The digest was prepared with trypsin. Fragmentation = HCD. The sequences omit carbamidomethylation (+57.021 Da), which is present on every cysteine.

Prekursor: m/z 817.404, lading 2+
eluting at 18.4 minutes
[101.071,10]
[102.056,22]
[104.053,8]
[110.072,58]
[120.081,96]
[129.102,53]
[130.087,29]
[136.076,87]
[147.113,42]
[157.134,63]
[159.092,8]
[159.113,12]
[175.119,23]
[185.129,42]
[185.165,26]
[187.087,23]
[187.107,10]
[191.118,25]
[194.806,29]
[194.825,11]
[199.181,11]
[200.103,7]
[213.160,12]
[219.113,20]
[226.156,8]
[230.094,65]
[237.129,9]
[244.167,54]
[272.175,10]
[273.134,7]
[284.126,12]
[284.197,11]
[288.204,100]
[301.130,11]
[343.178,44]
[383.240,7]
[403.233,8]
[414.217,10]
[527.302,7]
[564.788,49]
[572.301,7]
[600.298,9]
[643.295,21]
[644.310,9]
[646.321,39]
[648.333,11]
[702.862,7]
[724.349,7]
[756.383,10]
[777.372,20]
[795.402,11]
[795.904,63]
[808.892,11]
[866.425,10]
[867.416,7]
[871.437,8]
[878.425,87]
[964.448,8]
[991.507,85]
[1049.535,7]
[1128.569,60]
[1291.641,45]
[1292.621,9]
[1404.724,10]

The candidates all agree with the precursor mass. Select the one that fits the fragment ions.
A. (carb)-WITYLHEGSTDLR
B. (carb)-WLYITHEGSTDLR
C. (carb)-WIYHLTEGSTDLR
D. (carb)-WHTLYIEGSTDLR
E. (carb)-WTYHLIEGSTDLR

Select C ((carb)-WIYHLTEGSTDLR). Series b and y, matched ions: 11 for A, 13 for B, 17 for C, 8 for D and 8 for E.

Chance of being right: 99%
Fragment matches:
102.056 → E immonium
110.072 → H immonium
136.076 → Y immonium
159.092 → W immonium
175.119 → y1
230.094 → b1
273.134 → int(YH-CO)
288.204 → y2
301.130 → int(YH)
343.178 → b2
403.233 → y3
414.217 → int(IYH)
527.302 → int(IYHL)
564.788 → y10²⁺
643.295 → b4
646.321 → y11²⁺
648.333 → y6
702.862 → y12²⁺
756.383 → b5
777.372 → y7
808.892 → p-NH3²⁺
878.425 → y8
991.507 → y9
1128.569 → y10
1291.641 → y11
1404.724 → y12